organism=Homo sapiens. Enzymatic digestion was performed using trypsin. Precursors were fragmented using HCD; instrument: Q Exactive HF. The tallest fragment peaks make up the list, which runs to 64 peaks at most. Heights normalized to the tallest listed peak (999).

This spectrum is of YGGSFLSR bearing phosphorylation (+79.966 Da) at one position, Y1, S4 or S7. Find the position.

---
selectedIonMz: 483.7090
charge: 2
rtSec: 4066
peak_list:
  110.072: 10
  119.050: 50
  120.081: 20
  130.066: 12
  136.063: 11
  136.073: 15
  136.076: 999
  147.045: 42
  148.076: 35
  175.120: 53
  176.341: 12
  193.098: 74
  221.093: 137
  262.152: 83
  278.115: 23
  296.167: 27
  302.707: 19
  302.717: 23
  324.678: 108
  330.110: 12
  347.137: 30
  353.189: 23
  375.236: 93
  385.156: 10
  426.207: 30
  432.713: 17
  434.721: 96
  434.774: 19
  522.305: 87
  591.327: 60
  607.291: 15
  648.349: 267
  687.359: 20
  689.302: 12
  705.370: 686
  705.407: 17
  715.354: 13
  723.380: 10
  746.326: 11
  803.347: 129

Looking at b2 at 221.093, b3 at 278.115 and y7 at 803.347, the match is with S4, not with Y1. For y2 at 262.152, y3 at 375.236 and y4 at 522.305, S4 gives a match and placement on S7 gives none. The modified site is S4, giving YGGS(+79.97)FLSR.

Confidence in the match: 99%
What each peak is:
- 136.076: Y immonium
- 705.370: y7-H3PO4
- 648.349: y6-H3PO4
- 221.093: b2
- 803.347: y7
- 324.678: y6-H3PO4++
- 434.721: prec-H3PO4++
- 375.236: y3
- 522.305: y4
- 262.152: y2
- 193.098: a2
- 591.327: y5-H3PO4
- 175.120: y1
- 347.137: b4-H3PO4
- 296.167: y5-H3PO4++
- 278.115: b3
- 353.189: y7-H3PO4++
- 120.081: F immonium
- 607.291: b6-H3PO4
- 689.302: y5
- 746.326: y6